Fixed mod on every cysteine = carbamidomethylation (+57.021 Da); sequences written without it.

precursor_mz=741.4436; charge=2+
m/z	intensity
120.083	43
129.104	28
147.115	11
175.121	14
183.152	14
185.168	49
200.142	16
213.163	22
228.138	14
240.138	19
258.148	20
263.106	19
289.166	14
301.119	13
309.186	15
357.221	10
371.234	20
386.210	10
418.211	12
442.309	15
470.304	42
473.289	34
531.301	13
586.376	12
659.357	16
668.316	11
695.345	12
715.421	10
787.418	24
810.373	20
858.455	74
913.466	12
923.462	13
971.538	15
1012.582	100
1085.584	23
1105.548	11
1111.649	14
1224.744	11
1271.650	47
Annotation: 129.10 is y(1)-H2O, 147.12 is y(1), 240.14 is b(2)-H2O, 258.15 is b(2), 371.23 is b(3), 442.31 is a(4), 470.30 is b(4), 1012.58 is y(10), 1111.65 is y(11), 1224.74 is y(12)
Best candidate: KEIVPVGEVGDLVK (confidence 0.90)
Molecular formula: C67H116N16O21
Share of listed intensity explained: 31%
Cleavages seen: 4 of 13
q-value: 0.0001
Measured neutral mass: 1480.873 Da
Likely also present: LVGENIAQQLENR, charge 2, m/z 742.41; its peaks: 175.12 is y(1), 213.16 is b(2), 289.17 is y(2), 418.21 is y(3), 659.36 is y(5), 787.42 is y(6), 858.46 is y(7), 971.54 is y(8), 1085.58 is y(9), 1271.65 is y(11)

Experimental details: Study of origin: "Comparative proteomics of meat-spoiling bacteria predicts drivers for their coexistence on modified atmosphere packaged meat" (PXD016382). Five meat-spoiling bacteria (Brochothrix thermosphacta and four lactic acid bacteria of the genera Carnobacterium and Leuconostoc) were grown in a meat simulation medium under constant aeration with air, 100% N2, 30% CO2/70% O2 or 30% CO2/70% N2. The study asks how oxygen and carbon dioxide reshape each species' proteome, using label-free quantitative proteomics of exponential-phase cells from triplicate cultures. Conditions of this sample: material: bacterial cells; medium: meat simulation medium; time: exponential growth phase. The protease used was trypsin. Recorded with HCD fragmentation (instrument: Q Exactive HF-X).